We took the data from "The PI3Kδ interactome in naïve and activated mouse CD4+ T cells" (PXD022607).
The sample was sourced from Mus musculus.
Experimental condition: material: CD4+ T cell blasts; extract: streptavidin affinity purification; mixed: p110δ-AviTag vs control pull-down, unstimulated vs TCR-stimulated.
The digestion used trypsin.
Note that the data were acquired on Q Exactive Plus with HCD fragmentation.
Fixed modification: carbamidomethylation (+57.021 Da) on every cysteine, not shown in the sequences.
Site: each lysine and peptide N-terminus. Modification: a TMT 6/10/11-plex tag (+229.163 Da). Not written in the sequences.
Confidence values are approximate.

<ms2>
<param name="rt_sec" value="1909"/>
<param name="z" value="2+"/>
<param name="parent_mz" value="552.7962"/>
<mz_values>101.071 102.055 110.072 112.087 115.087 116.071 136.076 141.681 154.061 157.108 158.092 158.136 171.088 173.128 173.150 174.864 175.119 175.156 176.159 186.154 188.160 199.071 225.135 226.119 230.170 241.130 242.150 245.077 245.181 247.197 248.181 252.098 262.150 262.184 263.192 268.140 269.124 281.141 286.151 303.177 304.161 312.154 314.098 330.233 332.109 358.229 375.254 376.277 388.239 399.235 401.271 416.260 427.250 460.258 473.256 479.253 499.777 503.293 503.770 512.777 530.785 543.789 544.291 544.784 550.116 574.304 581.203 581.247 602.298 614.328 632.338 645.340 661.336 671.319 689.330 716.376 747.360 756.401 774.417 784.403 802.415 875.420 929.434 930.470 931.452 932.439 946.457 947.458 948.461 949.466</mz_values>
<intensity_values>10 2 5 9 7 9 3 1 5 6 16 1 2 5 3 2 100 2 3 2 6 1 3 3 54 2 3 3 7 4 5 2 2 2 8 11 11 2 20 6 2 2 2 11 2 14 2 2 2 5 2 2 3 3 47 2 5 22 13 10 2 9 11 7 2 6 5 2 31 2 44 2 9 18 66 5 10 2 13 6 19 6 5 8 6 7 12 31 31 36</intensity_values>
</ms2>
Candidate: QDESIQR
Conf.: 99%
Formula: C42[13C]4H78N13[15N]O17 | Calculated monoisotopic mass: 1103.5774 Da | Precursor mass error: +0.4 ppm | Backbone bonds with an ion: 6 of 6 | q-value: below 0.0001 | From protein: Protein zer-1 homolog (Zer1, Q80ZJ6) | Protein's organism: Mus musculus | Observed mass: 1103.578 Da
Fragment matches:
m/z 101.07: Q immonium
m/z 102.06: E immonium
m/z 112.09: R-NH3 immonium
m/z 157.11: y1-H2O
m/z 158.09: y1-NH3
m/z 175.12: y1
m/z 230.17: intact tag
m/z 242.15: int. IQ
m/z 245.08: int. DE
m/z 286.15: y2-NH3
m/z 303.18: y2
m/z 314.10: int. DES-H2O
m/z 330.23: a1
m/z 332.11: int. DES
m/z 358.23: b1
m/z 399.24: y3-NH3
m/z 416.26: y3
m/z 473.26: b2
m/z 503.29: y4
m/z 543.79: precursor-H2O++
m/z 544.29: precursor-H2O++ 13C
m/z 574.30: a3
m/z 602.30: b3
m/z 614.33: y5-H2O
m/z 632.34: y5
m/z 661.34: a4
m/z 671.32: b4-H2O
m/z 689.33: b4
m/z 747.36: y6
m/z 774.42: a5
m/z 784.40: b5-H2O
m/z 802.42: b5
m/z 930.47: b6